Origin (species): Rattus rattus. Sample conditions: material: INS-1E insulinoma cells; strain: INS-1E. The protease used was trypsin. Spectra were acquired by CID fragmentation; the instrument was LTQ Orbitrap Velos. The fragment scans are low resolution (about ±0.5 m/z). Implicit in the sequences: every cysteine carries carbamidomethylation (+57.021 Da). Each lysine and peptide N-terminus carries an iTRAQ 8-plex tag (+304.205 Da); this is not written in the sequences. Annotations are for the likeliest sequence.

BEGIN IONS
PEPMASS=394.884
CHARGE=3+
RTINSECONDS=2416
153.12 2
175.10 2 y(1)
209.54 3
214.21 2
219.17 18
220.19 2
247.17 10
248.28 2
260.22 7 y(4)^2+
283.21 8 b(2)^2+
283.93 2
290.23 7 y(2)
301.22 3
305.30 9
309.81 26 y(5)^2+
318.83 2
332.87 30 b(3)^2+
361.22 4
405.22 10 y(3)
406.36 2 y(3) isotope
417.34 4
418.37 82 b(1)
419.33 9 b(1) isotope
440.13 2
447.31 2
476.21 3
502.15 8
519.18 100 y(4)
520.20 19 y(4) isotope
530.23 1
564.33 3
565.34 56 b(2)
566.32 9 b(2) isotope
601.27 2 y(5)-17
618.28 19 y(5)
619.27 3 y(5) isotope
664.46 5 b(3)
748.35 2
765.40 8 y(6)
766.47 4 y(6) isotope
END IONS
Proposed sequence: IFVNDDR
Probability correct: 99%
Molecular formula: C45[13C]7H83N14[15N]O16
Intensity explained: 83%
Backbone bonds with an ion: 6 of 6
Measured neutral mass: 1181.630 Da
Residues the ladder does not order: none